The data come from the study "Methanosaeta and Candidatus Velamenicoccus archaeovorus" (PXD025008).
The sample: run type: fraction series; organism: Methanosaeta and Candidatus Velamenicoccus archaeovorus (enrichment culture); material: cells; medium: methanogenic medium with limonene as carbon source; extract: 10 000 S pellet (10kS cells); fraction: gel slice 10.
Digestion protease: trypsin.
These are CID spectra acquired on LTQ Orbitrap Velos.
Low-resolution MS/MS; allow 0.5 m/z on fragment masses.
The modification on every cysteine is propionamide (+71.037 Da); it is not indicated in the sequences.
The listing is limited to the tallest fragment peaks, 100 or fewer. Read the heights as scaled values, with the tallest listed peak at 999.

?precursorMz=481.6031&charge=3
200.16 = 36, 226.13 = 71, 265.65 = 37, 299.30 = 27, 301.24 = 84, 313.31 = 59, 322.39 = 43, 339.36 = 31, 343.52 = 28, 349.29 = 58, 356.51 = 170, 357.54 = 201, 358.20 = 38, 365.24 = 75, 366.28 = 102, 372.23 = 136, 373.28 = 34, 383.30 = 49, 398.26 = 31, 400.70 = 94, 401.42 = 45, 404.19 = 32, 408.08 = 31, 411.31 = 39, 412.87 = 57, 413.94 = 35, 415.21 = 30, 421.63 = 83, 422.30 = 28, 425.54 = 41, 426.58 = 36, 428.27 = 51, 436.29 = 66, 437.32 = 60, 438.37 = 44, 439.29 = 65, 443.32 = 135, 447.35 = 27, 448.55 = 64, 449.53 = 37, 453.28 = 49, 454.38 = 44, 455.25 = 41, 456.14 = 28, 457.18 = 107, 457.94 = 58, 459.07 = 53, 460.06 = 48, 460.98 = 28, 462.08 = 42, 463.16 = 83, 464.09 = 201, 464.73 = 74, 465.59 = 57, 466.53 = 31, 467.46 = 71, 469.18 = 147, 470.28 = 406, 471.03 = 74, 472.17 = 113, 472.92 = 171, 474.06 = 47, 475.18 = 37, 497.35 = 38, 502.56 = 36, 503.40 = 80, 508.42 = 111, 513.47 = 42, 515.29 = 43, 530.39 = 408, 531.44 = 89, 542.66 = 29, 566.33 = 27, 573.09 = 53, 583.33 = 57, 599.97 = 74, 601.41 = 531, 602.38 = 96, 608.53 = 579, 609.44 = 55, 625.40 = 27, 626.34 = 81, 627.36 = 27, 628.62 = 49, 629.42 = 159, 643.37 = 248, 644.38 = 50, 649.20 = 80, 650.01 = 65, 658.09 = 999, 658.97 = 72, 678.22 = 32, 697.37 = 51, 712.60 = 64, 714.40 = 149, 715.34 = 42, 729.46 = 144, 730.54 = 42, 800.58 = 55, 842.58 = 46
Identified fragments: 372.23 y3 | 443.32 y4 | 530.39 y5 | 601.41 y6 | 301.24 y6++ | 729.46 y7 | 800.58 y8 | 400.70 y8++ | 508.42 y10++ | 608.53 y12++ | 658.09 y13++ | 299.30 b3 | 428.27 b4 | 515.29 b5 | 643.37 b6 | 714.40 b7 | 421.63 b8++ | 457.18 b9++ | 626.34 b6-NH3 | 200.16 a2 | 373.28 y3 isotope | 531.44 y5 isotope | 602.38 y6 isotope | 627.36 b6-NH3 isotope | 644.38 b6 isotope | 715.34 b7 isotope | 730.54 y7 isotope
ID: KVAESQAQASAPKK
Chance of being right: 99%
Calculated monoisotopic mass: 1441.7889 Da
Error: -1.0 ppm
Intensity explained: 48%
Neutral mass: 1441.787 Da